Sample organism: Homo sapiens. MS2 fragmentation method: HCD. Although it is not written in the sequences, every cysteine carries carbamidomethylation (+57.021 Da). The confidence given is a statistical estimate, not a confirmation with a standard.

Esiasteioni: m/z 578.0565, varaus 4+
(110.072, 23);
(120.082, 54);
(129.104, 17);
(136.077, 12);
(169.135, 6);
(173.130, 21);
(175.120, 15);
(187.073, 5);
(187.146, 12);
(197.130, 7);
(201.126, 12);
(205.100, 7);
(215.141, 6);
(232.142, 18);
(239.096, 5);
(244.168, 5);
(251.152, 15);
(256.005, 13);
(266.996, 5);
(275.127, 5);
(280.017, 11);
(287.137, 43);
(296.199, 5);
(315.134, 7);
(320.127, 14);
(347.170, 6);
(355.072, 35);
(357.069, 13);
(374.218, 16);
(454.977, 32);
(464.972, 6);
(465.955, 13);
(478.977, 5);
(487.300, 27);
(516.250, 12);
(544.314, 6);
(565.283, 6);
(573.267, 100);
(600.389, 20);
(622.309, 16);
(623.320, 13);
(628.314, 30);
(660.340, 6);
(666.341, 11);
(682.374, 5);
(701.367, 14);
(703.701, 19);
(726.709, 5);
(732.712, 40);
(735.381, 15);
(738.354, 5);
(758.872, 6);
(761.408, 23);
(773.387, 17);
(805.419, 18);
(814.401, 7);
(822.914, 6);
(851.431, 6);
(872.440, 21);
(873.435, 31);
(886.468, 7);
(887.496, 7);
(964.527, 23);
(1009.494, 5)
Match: LSLLHTQDGVVHHHGLFQDR, confident
Modified residues: none
Precursor mass error: +6.2 ppm
Bonds covered: 13 of 19
Protein: Serine/threonine-protein kinase 40 (STK40, Q8N2I9)
Position in protein: 97-116
Order taken from the database: G9-V10, V11-H12, G15-L16, F17-D19
Assignments: 175.120 (y1); 565.283 (y4); 735.381 (y6); 872.440 (y7); 1009.494 (y8); 623.320 (y10^2); 701.367 (y12^2); 758.872 (y13^2); 822.914 (y14^2); 873.435 (y15^2); 628.314 (y16^3); 703.701 (y18^3); 732.712 (y19^3); 201.126 (b2); 660.340 (y5-H2O); 814.401 (y14-NH3^2); 296.199 (b3-H2O); 173.130 (a2); 110.072 (imm. H); 120.082 (imm. F)